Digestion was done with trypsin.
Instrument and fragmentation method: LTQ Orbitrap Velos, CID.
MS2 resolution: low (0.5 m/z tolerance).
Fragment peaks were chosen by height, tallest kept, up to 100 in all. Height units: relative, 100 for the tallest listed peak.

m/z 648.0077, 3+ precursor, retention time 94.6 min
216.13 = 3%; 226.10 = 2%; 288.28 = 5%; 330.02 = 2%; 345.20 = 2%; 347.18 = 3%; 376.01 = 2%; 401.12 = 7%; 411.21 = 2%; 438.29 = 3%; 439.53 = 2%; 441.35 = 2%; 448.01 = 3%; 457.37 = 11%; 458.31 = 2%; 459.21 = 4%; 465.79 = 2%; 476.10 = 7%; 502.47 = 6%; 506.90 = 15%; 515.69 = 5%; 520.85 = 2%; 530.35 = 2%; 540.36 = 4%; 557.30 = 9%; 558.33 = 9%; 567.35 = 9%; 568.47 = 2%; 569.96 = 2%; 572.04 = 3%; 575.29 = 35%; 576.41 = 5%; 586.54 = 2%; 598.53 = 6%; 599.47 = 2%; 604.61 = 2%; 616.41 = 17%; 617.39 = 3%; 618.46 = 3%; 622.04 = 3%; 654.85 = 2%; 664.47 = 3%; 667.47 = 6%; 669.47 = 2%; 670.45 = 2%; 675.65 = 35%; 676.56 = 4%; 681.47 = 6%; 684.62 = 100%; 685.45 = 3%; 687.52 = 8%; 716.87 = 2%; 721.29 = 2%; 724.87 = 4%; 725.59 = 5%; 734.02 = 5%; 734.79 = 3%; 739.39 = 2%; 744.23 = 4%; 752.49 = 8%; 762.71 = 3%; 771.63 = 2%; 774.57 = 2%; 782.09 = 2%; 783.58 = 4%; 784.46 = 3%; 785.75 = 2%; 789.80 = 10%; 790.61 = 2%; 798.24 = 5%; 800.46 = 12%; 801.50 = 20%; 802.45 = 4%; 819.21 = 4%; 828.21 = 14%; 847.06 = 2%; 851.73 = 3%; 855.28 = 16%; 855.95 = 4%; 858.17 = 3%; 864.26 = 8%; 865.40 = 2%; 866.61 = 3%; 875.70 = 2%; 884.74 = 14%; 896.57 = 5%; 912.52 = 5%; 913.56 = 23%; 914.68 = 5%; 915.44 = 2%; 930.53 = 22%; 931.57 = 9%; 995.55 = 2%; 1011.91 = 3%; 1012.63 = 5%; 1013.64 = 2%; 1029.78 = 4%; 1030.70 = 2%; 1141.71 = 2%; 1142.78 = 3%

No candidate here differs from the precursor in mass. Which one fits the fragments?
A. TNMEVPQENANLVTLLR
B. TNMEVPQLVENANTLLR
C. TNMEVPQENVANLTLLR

TNMEVPQLVENANTLLR (B). The b and y ions that match come to 17 for A, 24 for B and 16 for C.

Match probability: 0.99
What each peak is:
* 288.28 = y2 +LR
* 502.47 = y4 +TL
* 616.41 = y5 +N
* 687.52 = y6 +A
* 801.50 = y7 +N
* 930.53 = y8 +E
* 1142.78 = y10 +LV
* 684.62 = y12²⁺ +PQ
* 734.02 = y13²⁺ +V
* 864.26 = y15²⁺ +ME
* 216.13 = b2 +TN
* 347.18 = b3 +M
* 476.10 = b4 +E
* 575.29 = b5 +V
* 800.46 = b7 +PQ
* 913.56 = b8 +L
* 457.37 = b8²⁺
* 1012.63 = b9 +V
* 506.90 = b9²⁺
* 828.21 = b15²⁺
* 884.74 = b16²⁺ +L
* 675.65 = y12-H2O²⁺
* 459.21 = b4-NH3
* 557.30 = b5-H2O
* 789.80 = y14-H2O²⁺ or y14-NH3²⁺
* 576.41 = b5 M+1
* 617.39 = y5 M+1
* 802.45 = y7 M+1
* 914.68 = b8 M+1
* 931.57 = y8 M+1
* 1013.64 = b9 M+1